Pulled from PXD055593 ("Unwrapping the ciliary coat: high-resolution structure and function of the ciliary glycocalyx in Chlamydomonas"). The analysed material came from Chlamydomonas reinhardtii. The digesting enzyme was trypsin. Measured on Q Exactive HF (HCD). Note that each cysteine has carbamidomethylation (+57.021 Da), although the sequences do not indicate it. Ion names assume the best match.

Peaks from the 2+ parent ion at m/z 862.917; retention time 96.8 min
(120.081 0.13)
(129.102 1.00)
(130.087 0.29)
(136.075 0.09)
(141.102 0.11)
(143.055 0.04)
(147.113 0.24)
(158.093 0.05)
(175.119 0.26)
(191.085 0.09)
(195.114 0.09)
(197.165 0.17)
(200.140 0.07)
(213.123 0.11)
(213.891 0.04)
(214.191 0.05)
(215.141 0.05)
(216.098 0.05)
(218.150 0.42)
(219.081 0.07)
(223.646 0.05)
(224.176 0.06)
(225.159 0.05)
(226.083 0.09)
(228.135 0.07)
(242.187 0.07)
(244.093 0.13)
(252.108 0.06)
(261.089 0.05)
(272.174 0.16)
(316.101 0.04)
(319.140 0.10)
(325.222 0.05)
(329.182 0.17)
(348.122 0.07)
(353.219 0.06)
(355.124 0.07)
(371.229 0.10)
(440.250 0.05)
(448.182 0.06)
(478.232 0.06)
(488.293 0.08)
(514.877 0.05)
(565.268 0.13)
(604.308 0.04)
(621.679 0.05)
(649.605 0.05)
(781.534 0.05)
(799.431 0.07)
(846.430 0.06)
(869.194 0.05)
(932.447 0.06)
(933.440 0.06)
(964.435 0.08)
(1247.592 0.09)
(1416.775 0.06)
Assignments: 129.102 is y1-H2O; 218.150 is y2; 130.087 is y1-NH3; 147.113 is y1; 329.182 is y3-H2O; 120.081 is imm F; 565.268 is y5; 371.229 is b3; 319.140 is internal-FGN; 1247.592 is b11; 964.435 is y9; 242.187 is b2; 200.140 is y2-H2O; 348.122 is internal-SME; 932.447 is b8; 224.176 is b2-H2O; 478.232 is y4; 448.182 is internal-NEFG; 353.219 is b3-H2O; 214.191 is a2; 225.159 is b2-NH3
Putative peptide: KLENEFGNLDSMEAK [near certain, 99%]
Mods: none | Chemical formula: C73H117N19O27S | Monoisotopic mass: 1723.8087 Da | Matched intensity: 56% | Backbone bonds with an ion: 8 of 14 | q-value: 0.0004 | Observed mass: 1723.819 Da | Residues whose order the peaks leave open: K1-L2, N4-F6, G7-N8, L9-D10, M12-E13